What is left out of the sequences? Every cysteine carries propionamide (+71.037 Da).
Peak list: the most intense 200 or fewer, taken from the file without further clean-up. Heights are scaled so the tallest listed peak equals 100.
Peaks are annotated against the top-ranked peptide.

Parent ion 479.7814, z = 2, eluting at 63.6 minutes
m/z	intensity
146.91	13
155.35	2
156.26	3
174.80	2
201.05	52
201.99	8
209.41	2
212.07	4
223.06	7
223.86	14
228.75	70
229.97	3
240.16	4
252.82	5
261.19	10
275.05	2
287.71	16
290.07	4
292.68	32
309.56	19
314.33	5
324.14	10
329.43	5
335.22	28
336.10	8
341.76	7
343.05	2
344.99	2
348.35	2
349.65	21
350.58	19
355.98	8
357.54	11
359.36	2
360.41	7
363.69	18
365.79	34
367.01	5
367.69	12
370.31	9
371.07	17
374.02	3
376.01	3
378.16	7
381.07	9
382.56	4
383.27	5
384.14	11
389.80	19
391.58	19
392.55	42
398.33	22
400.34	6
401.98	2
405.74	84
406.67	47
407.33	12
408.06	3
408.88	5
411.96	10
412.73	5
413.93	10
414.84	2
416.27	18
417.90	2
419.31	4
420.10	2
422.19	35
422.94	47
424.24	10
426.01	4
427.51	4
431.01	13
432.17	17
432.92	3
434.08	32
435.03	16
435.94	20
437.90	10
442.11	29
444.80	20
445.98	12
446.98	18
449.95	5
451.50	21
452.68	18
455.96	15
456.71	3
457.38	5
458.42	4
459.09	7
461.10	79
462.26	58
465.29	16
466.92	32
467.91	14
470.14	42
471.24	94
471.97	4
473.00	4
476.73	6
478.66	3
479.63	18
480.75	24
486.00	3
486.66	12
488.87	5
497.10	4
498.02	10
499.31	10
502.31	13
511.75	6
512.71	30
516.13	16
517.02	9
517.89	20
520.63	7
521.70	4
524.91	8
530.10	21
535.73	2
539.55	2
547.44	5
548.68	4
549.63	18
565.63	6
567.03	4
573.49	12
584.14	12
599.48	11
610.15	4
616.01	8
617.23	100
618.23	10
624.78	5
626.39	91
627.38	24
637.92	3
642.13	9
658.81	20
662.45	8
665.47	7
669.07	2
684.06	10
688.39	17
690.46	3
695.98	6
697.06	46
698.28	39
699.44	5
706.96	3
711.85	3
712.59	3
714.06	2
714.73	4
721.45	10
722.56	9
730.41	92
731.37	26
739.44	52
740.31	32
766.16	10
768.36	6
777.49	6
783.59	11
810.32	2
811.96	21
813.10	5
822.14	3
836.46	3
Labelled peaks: 146.91 y1+, 261.19 y2+, 502.31 y4+, 617.23 y5+, 730.41 y6+, 365.79 y6++, 422.19 y7++, 324.14 b3-H2O+, 201.05 a2+, 618.23 y5+ 13C, 731.37 y6+ 13C
Assignment: DLLDKLNK (prob. 0.95)
PTMs: none
Share of listed intensity explained: 15%
Bonds covered: 6 of 7
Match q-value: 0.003
Measured neutral mass: 957.548 Da

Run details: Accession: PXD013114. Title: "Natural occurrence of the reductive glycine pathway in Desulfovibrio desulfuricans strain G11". The specimen is from Desulfovibrio falkowii. Sample details: strain: G11 (DSM 7057); material: cells; medium: heterotrophic (acetate/H2/CO2/sulphate); time: late exponential phase. Peptides were produced with trypsin as the protease. Instrument: LTQ Orbitrap (fragmentation by CID). Fragment tolerance: 0.5 m/z.